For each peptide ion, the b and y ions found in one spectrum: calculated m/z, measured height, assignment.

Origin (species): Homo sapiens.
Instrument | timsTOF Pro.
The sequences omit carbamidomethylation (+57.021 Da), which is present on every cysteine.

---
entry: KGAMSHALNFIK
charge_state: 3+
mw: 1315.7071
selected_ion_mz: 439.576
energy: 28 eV
MZ: [260.197, 306.650, 342.168, 388.201, 398.710, 455.732, 465.264, 475.233, 521.308, 529.266, 530.784, 566.303, 612.292, 634.392, 683.329, 705.429, 796.413, 842.488, 910.456, 929.520]
intensity: [612, 860, 587, 339, 793, 145, 799, 848, 412, 890, 666, 133, 999, 327, 515, 569, 460, 230, 527, 623]
assignment: ["y2", "b6^2", "b7^2", "b4", "b8^2", "b9^2", "y8^2", "b5", "y4", "b10^2", "y9^2", "y10^2", "b6", "y5", "b7", "y6", "b8", "y7", "b9", "y8"]

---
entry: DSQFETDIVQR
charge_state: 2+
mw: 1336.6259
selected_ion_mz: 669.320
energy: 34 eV
MZ: [303.178, 331.125, 402.246, 478.193, 515.330, 607.236, 630.357, 731.405, 860.447, 1007.516]
intensity: [299, 288, 316, 555, 309, 270, 306, 999, 320, 540]
assignment: ["y2", "b3", "y3", "b4", "y4", "b5", "y5", "y6", "y7", "y8"]

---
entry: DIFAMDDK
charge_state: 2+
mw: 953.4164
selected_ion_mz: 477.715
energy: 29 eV
MZ: [262.140, 377.167, 508.207, 579.244, 726.313]
intensity: [30, 424, 354, 524, 999]
assignment: ["y2", "y3", "y4", "y5", "y6"]

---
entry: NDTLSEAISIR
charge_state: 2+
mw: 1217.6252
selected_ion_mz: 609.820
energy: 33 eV
MZ: [230.077, 559.356, 688.399, 775.431, 844.405, 888.515, 989.563, 1104.589]
intensity: [857, 999, 614, 601, 466, 344, 520, 324]
assignment: ["b2", "y5", "y6", "y7", "b8", "y8", "y9", "y10"]

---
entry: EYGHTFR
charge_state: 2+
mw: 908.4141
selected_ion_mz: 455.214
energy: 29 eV
MZ: [322.187, 423.235, 487.194, 560.294, 617.315, 735.310, 780.379]
intensity: [169, 999, 242, 573, 278, 235, 232]
assignment: ["y2", "y3", "b4", "y4", "y5", "b6", "y6"]

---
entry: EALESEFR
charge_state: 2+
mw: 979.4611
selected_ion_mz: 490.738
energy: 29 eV
MZ: [314.171, 451.230, 538.262, 667.305, 780.389, 851.426]
intensity: [691, 373, 610, 583, 146, 999]
assignment: ["b3", "y3", "y4", "y5", "y6", "y7"]

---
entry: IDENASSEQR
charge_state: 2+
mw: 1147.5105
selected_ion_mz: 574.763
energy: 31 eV
MZ: [303.178, 519.252, 606.284, 677.321, 717.305, 791.364, 920.407, 1035.434]
intensity: [432, 656, 999, 343, 320, 842, 731, 589]
assignment: ["y2", "y4", "y5", "y6", "b7", "y7", "y8", "y9"]

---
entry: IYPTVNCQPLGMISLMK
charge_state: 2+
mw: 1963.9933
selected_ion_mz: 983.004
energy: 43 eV
MZ: [478.269, 688.366, 779.415, 976.456, 989.552, 1687.855]
intensity: [686, 779, 898, 237, 483, 999]
assignment: ["y4", "b6", "y7", "b8", "y9", "b15"]

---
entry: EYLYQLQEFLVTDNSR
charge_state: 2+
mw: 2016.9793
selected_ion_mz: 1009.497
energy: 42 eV
MZ: [262.151, 592.269, 697.319, 810.403, 1214.573, 1321.675]
intensity: [999, 817, 653, 711, 893, 86]
assignment: ["y2", "y5", "b5", "b6", "b9", "y11"]

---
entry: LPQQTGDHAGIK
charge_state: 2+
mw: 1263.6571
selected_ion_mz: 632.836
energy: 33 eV
MZ: [317.218, 388.255, 467.261, 525.314, 568.309, 697.363, 740.357, 798.410, 877.416, 926.469, 1005.475, 1054.528]
intensity: [343, 908, 939, 726, 767, 535, 999, 737, 494, 646, 504, 91]
assignment: ["y3", "y4", "b4", "y5", "b5", "y7", "b7", "y8", "b8", "y9", "b10", "y10"]

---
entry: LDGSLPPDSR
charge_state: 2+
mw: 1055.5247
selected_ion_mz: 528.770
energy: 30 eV
MZ: [262.151, 286.140, 373.172, 377.178, 474.231, 571.283, 684.367, 771.400, 828.421, 943.448]
intensity: [467, 999, 733, 462, 336, 570, 383, 294, 331, 514]
assignment: ["y2", "b3", "b4", "y3", "y4", "y5", "y6", "y7", "y8", "y9"]

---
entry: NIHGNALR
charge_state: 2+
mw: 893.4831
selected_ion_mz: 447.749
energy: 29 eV
MZ: [288.203, 365.193, 530.305, 607.295, 667.363]
intensity: [659, 999, 488, 207, 511]
assignment: ["y2", "b3", "y5", "b6", "y6"]

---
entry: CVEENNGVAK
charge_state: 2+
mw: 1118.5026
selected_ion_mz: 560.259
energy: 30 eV
MZ: [374.240, 389.149, 602.326, 731.368, 803.299, 860.411, 959.479]
intensity: [380, 539, 431, 999, 392, 477, 199]
assignment: ["y4", "b3", "y6", "y7", "b7", "y8", "y9"]

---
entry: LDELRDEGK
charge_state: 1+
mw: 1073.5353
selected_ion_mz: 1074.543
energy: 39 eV
MZ: [627.346, 717.389, 742.373, 846.432, 871.416, 928.437]
intensity: [999, 677, 874, 520, 947, 780]
assignment: ["b5", "y6", "b6", "y7", "b7", "b8"]